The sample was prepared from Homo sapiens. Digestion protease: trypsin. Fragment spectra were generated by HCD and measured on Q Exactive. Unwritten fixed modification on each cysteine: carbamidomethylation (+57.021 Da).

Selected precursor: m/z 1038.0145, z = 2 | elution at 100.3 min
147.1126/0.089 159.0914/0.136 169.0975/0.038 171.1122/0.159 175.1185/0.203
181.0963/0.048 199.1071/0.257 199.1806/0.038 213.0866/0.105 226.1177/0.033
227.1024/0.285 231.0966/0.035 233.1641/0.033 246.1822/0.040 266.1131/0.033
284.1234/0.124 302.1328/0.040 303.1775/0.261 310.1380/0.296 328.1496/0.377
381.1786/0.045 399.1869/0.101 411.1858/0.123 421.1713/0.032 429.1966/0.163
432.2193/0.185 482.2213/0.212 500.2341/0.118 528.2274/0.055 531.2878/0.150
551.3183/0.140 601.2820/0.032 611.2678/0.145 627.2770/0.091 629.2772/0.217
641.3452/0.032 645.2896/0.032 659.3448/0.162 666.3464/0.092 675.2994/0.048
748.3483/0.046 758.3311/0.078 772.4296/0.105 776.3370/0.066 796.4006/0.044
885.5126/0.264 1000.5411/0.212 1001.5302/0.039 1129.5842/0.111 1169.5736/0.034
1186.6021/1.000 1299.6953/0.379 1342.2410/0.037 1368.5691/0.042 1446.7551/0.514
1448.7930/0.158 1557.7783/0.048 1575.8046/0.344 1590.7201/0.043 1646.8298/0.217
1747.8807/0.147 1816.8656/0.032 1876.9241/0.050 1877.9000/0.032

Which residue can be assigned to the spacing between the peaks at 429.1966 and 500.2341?
The spacing of 71.0375 matches alanine (A), whose residue mass is 71.0371.

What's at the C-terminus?
Arginine (R).

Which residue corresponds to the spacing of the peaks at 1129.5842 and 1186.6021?
That is a gap of 57.0179, so it matches glycine (G) (residue mass 57.0215).

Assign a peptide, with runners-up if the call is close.
TPETAEFLGEDLLQVEQR
ID confidence: very strong
Competing matches: nothing close

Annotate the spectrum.
y10 1186.60
y12 1446.76
y11 1299.70
b3 328.15
y13 1575.80
b3-H2O 310.14
int(PE) 227.10
y7 885.51
y2 303.18
b2 199.11
b6 629.28
y14 1646.83
y8 1000.54
b5-H2O 482.22
y1 175.12
y3 432.22
b4 429.20
y5 659.34
a2 171.11
y4 531.29
y15 1747.88
b6-H2O 611.27
int(ETA-H2O) 284.12
b4-H2O 411.19
b5 500.23
y9 1129.58
y6 772.43
int(ET-H2O) 213.09
int(PETA) 399.19
b7-H2O 758.33
b7 776.34
int(PETAE) 528.23
y16 1876.92
b2-H2O 181.10
int(PETAEF) 675.30
y13-H2O 1557.78
a7 748.35
int(ETA) 302.13
int(ET) 231.10
y10-NH3 1169.57
a6 601.28

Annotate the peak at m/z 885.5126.
The peak at m/z 885.5126 belongs to y7, i.e. the last 7 residues (LLQVEQR), charge 1+.

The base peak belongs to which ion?
The signal at m/z 1186.6021 is annotated y10: the last 10 residues (GEDLLQVEQR), charge 1+.